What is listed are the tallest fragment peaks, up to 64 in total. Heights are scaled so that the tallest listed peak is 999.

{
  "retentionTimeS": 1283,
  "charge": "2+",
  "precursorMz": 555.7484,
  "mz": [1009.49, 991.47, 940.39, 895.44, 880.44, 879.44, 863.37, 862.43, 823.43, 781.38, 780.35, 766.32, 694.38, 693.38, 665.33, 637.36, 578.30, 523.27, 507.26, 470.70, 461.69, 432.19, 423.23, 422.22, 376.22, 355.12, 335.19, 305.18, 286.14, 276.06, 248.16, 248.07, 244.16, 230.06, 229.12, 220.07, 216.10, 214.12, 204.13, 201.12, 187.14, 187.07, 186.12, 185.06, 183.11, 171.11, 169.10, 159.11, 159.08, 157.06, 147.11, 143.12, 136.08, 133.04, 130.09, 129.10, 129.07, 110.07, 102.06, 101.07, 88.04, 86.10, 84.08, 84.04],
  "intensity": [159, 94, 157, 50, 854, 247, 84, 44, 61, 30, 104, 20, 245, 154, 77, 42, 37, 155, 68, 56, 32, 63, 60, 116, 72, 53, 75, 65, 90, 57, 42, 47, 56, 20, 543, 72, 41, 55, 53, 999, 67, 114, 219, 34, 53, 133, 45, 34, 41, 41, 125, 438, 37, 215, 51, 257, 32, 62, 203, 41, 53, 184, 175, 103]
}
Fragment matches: 84.08 [Imm-K-17] | 88.04 [Imm-D] | 129.10 [y1-18] | 130.09 [y1-17] | 133.04 [Imm-C(cam)] | 143.12 [a2] | 147.11 [y1] | 171.11 [b2] | 186.12 [y2-18] | 204.13 [y2] | 305.18 [y3] | 376.22 [y4] | 461.69 [y9-18^2] | 470.70 [y9^2] | 507.26 [y5] | 578.30 [y6] | 665.33 [y7] | 780.35 [y8] | 940.39 [y9]
Best hit: AVC[Carbamidomethyl]DSAMATGK
Conf.: 99%
Alternative assignments: none found
Modifications: carbamidomethylation on C3; Calculated mass: 1109.4845 Da; Matched intensity: 29%; Backbone bonds with an ion: 9 of 10; Protein: Thioredoxin reductase (GL50803_009827, E2RU27); Protein positions: 138-148; Species: Giardia intestinalis; Termini: one end was not made by the enzyme

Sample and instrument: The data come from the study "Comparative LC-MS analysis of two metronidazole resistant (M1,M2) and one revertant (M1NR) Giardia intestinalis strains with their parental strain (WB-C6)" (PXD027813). Material from Giardia lamblia ATCC 50803 was analysed. Proteomic comparison of two UV-mutagenesis-derived, in vitro selected metronidazole-resistant Giardia intestinalis lines (M1, M2) and a spontaneous sensitive revertant (M1NR) with their parental line WB-C6, to find changes underlying metronidazole resistance. Four replicates per line were grown without metronidazole; M1 was also grown with 20 µM metronidazole. Conditions of this sample: material: trophozoite cells; medium: TYI-S-33; strain: WB-C6; genotype: parental, metronidazole sensitive. The digesting enzyme was trypsin. Run on Q Exactive Plus, fragmented with HCD.